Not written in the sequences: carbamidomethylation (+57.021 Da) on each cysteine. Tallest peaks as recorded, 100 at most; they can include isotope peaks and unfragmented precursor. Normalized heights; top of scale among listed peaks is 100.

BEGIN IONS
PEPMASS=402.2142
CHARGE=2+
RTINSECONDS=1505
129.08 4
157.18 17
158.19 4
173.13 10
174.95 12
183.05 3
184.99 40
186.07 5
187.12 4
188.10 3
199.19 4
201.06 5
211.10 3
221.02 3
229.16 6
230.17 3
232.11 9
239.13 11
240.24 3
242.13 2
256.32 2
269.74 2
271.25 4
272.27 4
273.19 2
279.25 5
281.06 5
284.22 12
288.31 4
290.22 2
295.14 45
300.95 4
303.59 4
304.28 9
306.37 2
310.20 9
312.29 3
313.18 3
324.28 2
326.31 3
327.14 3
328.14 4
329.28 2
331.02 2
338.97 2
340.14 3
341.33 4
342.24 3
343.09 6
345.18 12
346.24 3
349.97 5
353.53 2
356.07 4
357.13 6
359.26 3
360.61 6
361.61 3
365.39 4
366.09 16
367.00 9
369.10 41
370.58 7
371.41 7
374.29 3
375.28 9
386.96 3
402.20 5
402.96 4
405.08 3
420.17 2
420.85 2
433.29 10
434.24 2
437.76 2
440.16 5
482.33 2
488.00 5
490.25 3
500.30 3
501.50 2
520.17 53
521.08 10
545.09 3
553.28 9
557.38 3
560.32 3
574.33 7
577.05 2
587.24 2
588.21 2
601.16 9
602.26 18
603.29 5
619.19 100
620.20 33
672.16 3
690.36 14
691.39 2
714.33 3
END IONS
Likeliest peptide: LAVSEER
How sure: high
Other candidates: none found
Mods: none
Elemental formula: C33H58N10O13
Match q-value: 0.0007
Protein: Isoprenylcysteine carboxyl methyltransferase (PP_5389, Q88BZ4)
Neutral mass: 802.414 Da
Order not shown by the fragments: none
What each peak is: {"157.18": "a2 or y1-H2O", "174.95": "y1", "184.99": "b2", "284.22": "b3", "304.28": "y2", "310.20": "y5++", "433.29": "y3", "434.24": "y3 M+1", "500.30": "b5", "520.17": "y4", "521.08": "y4 M+1", "602.26": "y5-NH3", "603.29": "y5-NH3 M+1", "619.19": "y5", "620.20": "y5 M+1", "690.36": "y6", "691.39": "y6 M+1"}

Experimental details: The sample was taken from Pseudomonas putida KT2440. Conditions of this sample: strain: KT2440; material: PHA granules; medium: M63 nitrogen-limited minimal medium with 15 mM sodium octanoate; time: 24 hours; extract: glycerol gradient granule isolation. The peptides result from digestion with trypsin. Spectra were acquired by CID fragmentation; the instrument was LTQ Orbitrap Velos. Fragment masses are of low resolution, good to about 0.5 m/z.